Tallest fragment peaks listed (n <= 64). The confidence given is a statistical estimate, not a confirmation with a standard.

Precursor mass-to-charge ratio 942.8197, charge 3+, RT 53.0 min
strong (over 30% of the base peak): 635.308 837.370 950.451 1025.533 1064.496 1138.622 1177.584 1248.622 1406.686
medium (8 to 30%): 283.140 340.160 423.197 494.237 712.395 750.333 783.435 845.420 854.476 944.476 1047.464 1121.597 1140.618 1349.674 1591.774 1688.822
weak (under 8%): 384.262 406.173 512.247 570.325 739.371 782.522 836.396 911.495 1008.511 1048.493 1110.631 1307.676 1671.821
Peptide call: KALAAQEAAGNLPGQGTAINISDSSATNR, probability 99%
Mods: none
Calculated monoisotopic mass: 2825.4268 Da
Precursor error: +3.7 ppm
Explained intensity: 89%
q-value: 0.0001
Protein: Ras-related protein RABA2b (RABA2B, Q9LNW1)
Residues: 180-208
Species: Arabidopsis thaliana
Observed mass: 2825.437 Da
Residues the ladder does not order: K1-A4, A5-E7, G14-Q15, S24-R29
Peak labels: y6 at 635.308, y7 at 750.333, y8 at 837.370, y9 at 950.451, y10 at 1064.496, y11 at 1177.584, y12 at 1248.622, y13 at 1349.674, y14 at 1406.686, y16 at 1591.774, y17 at 1688.822, b4 at 384.262, b7 at 712.395, b8 at 783.435, b9 at 854.476, b10 at 911.495, b11 at 1025.533, b12 at 1138.622, y10-NH3 at 1047.464, y17-NH3 at 1671.821, y17-NH3^2 at 836.396, b11-NH3 at 1008.511, b12-NH3 at 1121.597, a12 at 1110.631, PGQ internal at 283.140, PGQG internal at 340.160, PGQGTA internal at 512.247

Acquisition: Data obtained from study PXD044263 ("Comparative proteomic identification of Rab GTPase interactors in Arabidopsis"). The sample originates from Arabidopsis thaliana. Conditions of this sample: strain: Col-0; material: roots; treatment: naphthyl acetic acid; dose: 5 µM; time: 3 days after treatment (17 days growth); medium: 0.3x Murashige and Skoog, 1% sucrose, liquid; extract: anti-GFP co-immunoprecipitation of crosslinked microsomes. Digestion: trypsin. Instrument used: Q Exactive.